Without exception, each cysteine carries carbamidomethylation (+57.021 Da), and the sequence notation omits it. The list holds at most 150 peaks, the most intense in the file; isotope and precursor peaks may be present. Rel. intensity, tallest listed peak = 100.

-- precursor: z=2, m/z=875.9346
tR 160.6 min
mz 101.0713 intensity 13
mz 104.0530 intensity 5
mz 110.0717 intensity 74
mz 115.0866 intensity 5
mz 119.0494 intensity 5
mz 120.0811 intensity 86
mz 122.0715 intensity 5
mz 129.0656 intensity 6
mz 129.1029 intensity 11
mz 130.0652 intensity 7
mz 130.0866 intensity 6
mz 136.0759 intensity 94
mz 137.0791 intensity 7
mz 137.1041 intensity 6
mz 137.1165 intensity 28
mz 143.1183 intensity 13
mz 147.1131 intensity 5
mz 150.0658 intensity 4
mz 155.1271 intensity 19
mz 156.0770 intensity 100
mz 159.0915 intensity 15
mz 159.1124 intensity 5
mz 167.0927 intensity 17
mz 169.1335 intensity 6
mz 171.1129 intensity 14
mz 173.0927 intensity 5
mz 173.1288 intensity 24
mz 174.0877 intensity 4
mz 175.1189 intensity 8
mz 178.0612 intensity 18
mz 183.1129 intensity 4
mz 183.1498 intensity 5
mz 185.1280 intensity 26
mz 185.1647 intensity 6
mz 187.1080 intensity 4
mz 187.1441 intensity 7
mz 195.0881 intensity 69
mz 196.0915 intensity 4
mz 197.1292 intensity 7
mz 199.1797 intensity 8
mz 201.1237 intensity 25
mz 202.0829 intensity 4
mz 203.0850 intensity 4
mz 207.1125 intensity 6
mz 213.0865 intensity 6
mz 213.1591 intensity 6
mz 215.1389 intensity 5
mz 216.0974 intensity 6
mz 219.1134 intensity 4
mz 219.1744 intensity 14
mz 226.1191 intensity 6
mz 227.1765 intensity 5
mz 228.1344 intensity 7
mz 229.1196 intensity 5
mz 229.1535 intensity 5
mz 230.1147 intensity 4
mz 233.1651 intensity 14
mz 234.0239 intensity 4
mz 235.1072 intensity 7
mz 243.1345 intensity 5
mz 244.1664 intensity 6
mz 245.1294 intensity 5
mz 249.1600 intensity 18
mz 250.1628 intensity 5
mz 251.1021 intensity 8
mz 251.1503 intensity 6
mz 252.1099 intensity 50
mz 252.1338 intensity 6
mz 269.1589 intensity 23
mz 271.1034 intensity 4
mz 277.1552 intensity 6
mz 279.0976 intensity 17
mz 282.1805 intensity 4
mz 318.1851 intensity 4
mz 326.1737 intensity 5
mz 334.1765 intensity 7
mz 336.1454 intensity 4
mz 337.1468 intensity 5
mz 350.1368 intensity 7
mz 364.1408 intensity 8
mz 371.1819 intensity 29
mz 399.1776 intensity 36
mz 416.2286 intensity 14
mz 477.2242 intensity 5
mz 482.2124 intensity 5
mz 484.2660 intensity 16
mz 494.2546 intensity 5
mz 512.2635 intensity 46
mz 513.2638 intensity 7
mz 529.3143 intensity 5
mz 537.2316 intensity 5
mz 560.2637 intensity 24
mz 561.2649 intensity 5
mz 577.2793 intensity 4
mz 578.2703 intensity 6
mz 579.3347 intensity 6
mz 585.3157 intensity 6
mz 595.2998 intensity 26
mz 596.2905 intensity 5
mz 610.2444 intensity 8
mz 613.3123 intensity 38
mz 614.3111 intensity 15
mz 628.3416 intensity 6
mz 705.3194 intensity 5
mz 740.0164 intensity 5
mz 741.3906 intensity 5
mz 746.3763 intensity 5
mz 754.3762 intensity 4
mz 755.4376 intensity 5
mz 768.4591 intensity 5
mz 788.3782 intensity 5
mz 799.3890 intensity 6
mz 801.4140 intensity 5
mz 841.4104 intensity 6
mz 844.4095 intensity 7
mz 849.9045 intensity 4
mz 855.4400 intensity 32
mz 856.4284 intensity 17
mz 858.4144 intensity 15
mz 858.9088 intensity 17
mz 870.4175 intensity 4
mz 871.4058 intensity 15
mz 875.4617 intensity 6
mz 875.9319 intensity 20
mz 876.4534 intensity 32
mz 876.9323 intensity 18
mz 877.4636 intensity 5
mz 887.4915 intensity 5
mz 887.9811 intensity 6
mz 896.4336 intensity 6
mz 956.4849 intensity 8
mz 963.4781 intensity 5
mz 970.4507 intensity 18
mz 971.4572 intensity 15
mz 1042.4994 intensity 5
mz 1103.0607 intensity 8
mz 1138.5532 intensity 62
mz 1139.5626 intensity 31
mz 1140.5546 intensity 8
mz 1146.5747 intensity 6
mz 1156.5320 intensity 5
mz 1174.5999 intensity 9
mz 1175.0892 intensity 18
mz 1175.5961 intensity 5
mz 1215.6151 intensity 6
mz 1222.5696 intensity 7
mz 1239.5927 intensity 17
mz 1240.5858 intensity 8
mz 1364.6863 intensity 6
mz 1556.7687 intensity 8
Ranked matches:
* GHGFITPADGGPDIFLH	0.99
Mods: none
Molecular formula: C81H115N21O23
Calculated monoisotopic mass: 1749.8475 Da
Precursor error: +4.1 ppm
Explained intensity: 50%
From protein: Calcium-regulated heat-stable protein 1 (CARHSP1, Q9Y2V2)
Protein positions: 75-91
Organism: Homo sapiens
Measured neutral mass: 1749.855 Da
Annotation:
156.0770 → y1
269.1589 → y2
416.2286 → y3
529.3143 → y4
741.3906 → y6
855.4400 → y8
970.4507 → y9
1138.5532 → y11
1239.5927 → y12
1556.7687 → y15
195.0881 → b2
252.1099 → b3
399.1776 → b4
512.2635 → b5
613.3123 → b6
896.4336 → b9
477.2242 → b10++
1222.5696 → b13
251.1503 → y2-H2O
494.2546 → b5-H2O
595.2998 → b6-H2O
167.0927 → a2
371.1819 → a4
484.2660 → a5
585.3157 → a6
875.9319 → prec++
187.1441 → internal IT-CO
197.1292 → internal IT-H2O
201.1237 → internal DI-CO
213.0865 → internal PD
215.1389 → internal IT
229.1196 → internal DI
326.1737 → internal PDI
110.0717 → imm H
120.0811 → imm F
196.0915 → b2 isotope
513.2638 → b5 isotope
614.3111 → b6 isotope
971.4572 → y9 isotope
1139.5626 → y11 isotope
1240.5858 → y12 isotope

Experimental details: Derived from Homo sapiens. Sample details: material: formalin-fixed paraffin-embedded tumor tissue; clinical group: diffuse large B-cell lymphoma; mixed: patient tumor and super-SILAC cell line standard; extract: tryptic peptides, strong anion exchange fractionation. How were the ions fragmented? By HCD.